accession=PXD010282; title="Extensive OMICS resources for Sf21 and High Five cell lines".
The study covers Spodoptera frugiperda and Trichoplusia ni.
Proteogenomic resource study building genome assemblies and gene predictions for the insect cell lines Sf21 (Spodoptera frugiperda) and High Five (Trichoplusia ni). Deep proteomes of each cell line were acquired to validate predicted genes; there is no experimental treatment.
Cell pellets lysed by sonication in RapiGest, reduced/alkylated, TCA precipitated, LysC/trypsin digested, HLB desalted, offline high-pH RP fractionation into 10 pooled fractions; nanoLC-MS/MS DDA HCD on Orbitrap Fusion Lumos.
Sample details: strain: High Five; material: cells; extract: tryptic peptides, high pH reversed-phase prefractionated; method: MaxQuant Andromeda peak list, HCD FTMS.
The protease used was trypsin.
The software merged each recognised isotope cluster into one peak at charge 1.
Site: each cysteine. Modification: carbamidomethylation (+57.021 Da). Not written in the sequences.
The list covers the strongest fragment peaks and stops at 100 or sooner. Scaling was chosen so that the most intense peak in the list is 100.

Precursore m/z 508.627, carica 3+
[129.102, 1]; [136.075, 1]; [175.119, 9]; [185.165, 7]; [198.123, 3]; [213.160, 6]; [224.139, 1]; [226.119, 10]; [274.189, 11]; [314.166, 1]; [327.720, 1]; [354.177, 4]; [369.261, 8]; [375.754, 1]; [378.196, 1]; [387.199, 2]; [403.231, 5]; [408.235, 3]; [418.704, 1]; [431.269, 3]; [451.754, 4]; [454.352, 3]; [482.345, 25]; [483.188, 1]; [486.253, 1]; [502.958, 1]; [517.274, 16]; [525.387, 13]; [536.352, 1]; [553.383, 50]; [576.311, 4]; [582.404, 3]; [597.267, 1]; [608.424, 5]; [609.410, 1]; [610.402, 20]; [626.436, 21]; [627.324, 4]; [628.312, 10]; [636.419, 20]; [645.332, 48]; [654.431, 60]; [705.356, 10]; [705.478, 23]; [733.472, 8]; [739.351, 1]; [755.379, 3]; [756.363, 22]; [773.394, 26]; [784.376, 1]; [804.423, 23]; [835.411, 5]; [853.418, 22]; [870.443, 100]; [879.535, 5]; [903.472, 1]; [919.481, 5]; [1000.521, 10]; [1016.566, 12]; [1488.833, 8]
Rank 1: RLVLATPQQNEVR (secure, 99%)
Mods: none | From protein: Acylamino-acid-releasing enzyme (LOC113492196, A0A7E5VAP2) | Position in protein: 358-370 | Measured neutral mass: 1522.859 Da
Peak identities: 870.44 -> y7, 654.43 -> b6, 553.38 -> b5, 645.33 -> y5, 773.39 -> y6, 482.35 -> b4, 756.36 -> y6-NH3, 853.42 -> y7-NH3, 626.44 -> a6, 636.42 -> b6-H2O, 517.27 -> y4, 525.39 -> a5, 274.19 -> y2, 226.12 -> int. PQ, 628.31 -> y5-NH3, 175.12 -> y1, 369.26 -> b3, 733.47 -> b7-H2O, 185.17 -> int. LV-CO, 213.16 -> int. LV, 403.23 -> y3, 879.54 -> b8, 627.32 -> y5-H2O, 354.18 -> int. PQQ, 454.35 -> a4, 198.12 -> int. PQ-CO, 755.38 -> y6-H2O, 431.27 -> b8-H2O^2, 387.20 -> y6^2, 327.72 -> b6^2, 314.17 -> y5-H2O^2, 486.25 -> y8^2, 378.20 -> y6-H2O^2, 597.27 -> int. PQQNE, 536.35 -> b5-NH3